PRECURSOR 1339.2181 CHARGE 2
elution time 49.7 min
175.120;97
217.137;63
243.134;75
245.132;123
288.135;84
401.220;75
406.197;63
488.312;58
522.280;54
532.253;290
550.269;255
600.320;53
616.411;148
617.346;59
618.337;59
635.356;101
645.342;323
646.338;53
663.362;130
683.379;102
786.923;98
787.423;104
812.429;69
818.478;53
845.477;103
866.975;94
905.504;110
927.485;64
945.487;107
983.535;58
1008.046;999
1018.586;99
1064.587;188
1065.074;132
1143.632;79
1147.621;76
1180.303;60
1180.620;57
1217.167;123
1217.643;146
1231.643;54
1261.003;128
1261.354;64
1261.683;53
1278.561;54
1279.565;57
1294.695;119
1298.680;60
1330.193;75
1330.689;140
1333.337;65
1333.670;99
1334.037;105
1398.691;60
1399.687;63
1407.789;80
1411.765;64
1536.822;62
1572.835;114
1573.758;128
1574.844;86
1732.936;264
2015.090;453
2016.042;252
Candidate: MIFGTLPGGAPVELFELSSDKLTVR (confidence 0.99)
PTMs: none; Formula: C122H197N29O36S; Theoretical neutral mass: 2676.4197 Da; Precursor mass error: +0.7 ppm; Intensity explained: 62%; Source protein: Aldose 1-epimerase (Amuc_1309, B2URP8); Protein positions: 1-25; Taxon: Akkermansia muciniphila; Observed mass: 2676.422 Da; Order not shown by the fragments: M1-I2, G4-T5, P7-A10, P11-V12, S19-D20, L22-V24
Peak annotations: 175.120 = y1, 488.312 = y4, 616.411 = y5, 818.478 = y7, 905.504 = y8, 1018.586 = y9, 1147.621 = y10, 1294.695 = y11, 1407.789 = y12, 1536.822 = y13, 1732.936 = y15, 866.975 = y15++, 2015.090 = y19, 1008.046 = y19++, 1064.587 = y20++, 1143.632 = y22++, 1217.167 = y23++, 245.132 = b2, 550.269 = b5, 663.362 = b6, 945.487 = b10, 532.253 = b5-H2O, 645.342 = b6-H2O, 927.485 = b10-H2O, 217.137 = a2, 635.356 = a6, 1330.193 = p-H2O++, 1330.689 = p-NH3++, 243.134 = int EL

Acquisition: The sample is from Akkermansia muciniphila ATCC BAA-835. Cleaved with trypsin. Fragmentation: HCD; instrument: Orbitrap Exploris 480.